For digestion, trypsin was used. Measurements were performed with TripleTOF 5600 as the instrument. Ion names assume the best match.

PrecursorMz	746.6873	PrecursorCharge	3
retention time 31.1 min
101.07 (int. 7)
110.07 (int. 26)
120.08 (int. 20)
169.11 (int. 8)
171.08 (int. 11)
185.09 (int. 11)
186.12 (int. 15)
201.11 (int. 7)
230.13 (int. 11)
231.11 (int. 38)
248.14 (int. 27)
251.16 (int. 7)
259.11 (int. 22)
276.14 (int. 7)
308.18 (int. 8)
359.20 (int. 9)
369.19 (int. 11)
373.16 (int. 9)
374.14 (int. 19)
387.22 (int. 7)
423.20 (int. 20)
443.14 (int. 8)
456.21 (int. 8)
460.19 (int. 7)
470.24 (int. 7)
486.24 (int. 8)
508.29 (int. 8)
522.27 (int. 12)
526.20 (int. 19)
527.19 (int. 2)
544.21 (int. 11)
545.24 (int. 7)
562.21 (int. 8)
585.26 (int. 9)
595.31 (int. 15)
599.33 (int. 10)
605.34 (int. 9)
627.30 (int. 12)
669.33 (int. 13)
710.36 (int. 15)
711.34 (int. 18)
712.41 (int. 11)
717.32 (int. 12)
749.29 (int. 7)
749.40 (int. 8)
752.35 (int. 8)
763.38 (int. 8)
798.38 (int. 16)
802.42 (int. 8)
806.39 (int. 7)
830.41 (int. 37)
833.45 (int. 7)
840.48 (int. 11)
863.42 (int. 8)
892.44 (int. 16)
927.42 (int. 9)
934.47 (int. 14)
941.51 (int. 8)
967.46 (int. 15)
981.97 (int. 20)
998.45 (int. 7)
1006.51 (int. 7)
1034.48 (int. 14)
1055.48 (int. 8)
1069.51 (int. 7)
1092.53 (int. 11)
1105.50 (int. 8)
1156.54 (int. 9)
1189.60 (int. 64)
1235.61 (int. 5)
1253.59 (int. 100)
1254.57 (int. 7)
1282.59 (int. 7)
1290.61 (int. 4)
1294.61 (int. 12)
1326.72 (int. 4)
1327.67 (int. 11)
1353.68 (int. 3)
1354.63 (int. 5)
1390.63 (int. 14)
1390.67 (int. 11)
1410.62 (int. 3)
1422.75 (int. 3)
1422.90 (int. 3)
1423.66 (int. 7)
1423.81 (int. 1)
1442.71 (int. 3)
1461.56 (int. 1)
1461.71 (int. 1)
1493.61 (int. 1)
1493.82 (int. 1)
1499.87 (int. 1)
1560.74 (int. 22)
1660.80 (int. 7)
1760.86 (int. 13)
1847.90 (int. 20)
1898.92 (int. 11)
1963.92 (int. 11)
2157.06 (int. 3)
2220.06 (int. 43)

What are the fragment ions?
m/z 423.20: y3
m/z 522.27: y4
m/z 669.33: y5
m/z 798.38: y6
m/z 927.42: y7
m/z 998.45: y8
m/z 1069.51: y9
m/z 1156.54: y10
m/z 1253.59: y11
m/z 627.30: y11²⁺
m/z 1390.63: y12
m/z 752.35: y13²⁺
m/z 1560.74: y14
m/z 830.41: y15²⁺
m/z 1760.86: y16
m/z 1847.90: y17
m/z 981.97: y18²⁺
m/z 1055.48: y19²⁺
m/z 276.14: b2
m/z 359.20: y3-CH4SO
m/z 605.34: y5-CH4SO
m/z 934.47: y8-CH4SO
m/z 259.11: b2-NH3
m/z 373.16: b3-H2O
m/z 374.14: b3-NH3
m/z 562.21: b5-NH3
m/z 717.32: b7-H2O
m/z 967.46: b9-H2O
m/z 1294.61: b13-NH3
m/z 1423.66: b14-NH3
m/z 1898.92: b18-H2O
m/z 101.07: a1
m/z 248.14: a2
m/z 185.09: internal PS
m/z 456.21: internal PSAAE
m/z 585.26: internal PSAAEE
m/z 110.07: imm H
m/z 120.08: imm F

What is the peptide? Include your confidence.
QFDSTVGIHPSAAEEFVTM[Oxidation]R - 0.99